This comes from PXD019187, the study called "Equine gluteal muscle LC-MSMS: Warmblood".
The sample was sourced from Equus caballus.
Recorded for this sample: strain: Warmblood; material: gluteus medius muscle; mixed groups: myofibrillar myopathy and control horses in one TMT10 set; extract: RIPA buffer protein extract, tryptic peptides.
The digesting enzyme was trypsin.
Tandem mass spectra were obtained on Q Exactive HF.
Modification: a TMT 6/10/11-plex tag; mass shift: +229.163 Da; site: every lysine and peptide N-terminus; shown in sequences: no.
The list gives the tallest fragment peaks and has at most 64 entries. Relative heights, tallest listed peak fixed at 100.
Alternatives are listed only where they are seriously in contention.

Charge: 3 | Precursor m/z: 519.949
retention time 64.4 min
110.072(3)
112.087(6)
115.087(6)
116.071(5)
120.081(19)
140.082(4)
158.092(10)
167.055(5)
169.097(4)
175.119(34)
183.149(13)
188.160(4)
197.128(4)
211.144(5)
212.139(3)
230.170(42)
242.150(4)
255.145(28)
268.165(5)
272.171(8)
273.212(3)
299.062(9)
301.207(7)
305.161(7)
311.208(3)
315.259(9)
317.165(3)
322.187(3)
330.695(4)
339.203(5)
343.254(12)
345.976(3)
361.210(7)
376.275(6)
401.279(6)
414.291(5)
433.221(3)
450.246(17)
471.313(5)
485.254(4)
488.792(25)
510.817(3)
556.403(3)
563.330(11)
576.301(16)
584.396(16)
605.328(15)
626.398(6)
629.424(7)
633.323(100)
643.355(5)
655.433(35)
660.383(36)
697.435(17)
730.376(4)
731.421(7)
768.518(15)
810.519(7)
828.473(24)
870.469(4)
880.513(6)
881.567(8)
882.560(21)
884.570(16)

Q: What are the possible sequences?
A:
  MTGGGPPAPLGAFR, 0.99

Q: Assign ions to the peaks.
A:
b5 633.32
whole tag 230.17
y6 660.38
y1 175.12
y8 828.47
immonium F 120.08
y4 450.25
b4 576.30
a5 605.33
internal PL-CO 183.15
y5 563.33
y1-NH3 158.09
b1 361.21
y7 731.42
y2-NH3 305.16
immonium R-NH3 112.09
internal PL 211.14
internal APLG 339.20
internal PLG 268.17
y6-NH3 643.36
internal LGA 242.15
internal PA 169.10
y6 2+ 330.70
b6 730.38
y2 322.19
y4-NH3 433.22

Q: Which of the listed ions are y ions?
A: y1, y2, y4, y5, y6, y7 and y8.

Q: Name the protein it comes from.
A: Proline rich 33 (PRR33, A0A3Q2HTQ2), residues 118 to 131.